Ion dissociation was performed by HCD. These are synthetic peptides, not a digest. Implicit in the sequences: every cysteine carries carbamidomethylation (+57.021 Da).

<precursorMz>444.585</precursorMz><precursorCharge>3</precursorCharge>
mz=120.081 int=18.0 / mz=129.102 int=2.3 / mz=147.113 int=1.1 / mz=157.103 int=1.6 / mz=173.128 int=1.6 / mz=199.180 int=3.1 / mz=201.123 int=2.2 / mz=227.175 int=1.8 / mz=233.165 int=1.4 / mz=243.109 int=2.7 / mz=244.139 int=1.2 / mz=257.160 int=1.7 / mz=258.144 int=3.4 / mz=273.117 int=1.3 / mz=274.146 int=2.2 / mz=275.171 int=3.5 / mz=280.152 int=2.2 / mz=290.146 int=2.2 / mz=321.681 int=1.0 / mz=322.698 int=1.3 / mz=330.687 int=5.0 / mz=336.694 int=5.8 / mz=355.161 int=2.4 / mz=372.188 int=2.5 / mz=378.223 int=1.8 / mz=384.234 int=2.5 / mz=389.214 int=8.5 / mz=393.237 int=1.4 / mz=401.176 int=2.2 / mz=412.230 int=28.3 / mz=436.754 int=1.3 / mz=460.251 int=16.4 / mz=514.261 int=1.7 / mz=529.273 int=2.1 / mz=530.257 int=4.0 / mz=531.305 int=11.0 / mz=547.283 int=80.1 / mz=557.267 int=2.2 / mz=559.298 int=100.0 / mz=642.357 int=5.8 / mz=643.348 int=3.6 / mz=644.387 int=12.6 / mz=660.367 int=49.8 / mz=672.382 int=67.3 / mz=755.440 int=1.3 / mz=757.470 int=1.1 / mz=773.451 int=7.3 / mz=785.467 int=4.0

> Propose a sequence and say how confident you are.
{"RSPAFLLSANQK": "99%"}

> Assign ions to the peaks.
  120.081 Imm-F
  129.102 y1-H2O
  147.113 y1
  173.128 int(LS-CO)
  199.180 int(LL-CO)
  201.123 int(LS)
  227.175 int(LL)
  243.109 int(NQ)
  244.139 b2
  257.160 y2-H2O
  258.144 y2-NH3
  273.117 int(SAN)
  274.146 y5^2
  275.171 y2
  280.152 b5^2
  321.681 y6-H2O^2
  330.687 y6^2
  336.694 b6^2
  372.188 y3-NH3
  378.223 y7-H2O^2
  384.234 b7-H2O^2
  389.214 y3
  393.237 b7^2
  401.176 int(SANQ)
  412.230 b4
  436.754 b8^2
  460.251 y4
  529.273 y5-H2O
  530.257 y5-NH3
  531.305 a5
  547.283 y5
  559.298 b5
  642.357 y6-H2O
  644.387 a6
  660.367 y6
  672.382 b6
  755.440 y7-H2O
  757.470 a7
  773.451 y7
  785.467 b7

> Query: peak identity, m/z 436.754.
The ion observed at m/z 436.754 is b8^2. It represents the first 8 residues (RSPAFLLS), charge 2+.

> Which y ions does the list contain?
y1, y2, y3, y4, y5, y6 and y7.

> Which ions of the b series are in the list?
b2, b4, b5, b6, b7 and b8.

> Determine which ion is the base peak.
The ion observed at m/z 559.298 is b5. It represents the first 5 residues (RSPAF), charge 1+.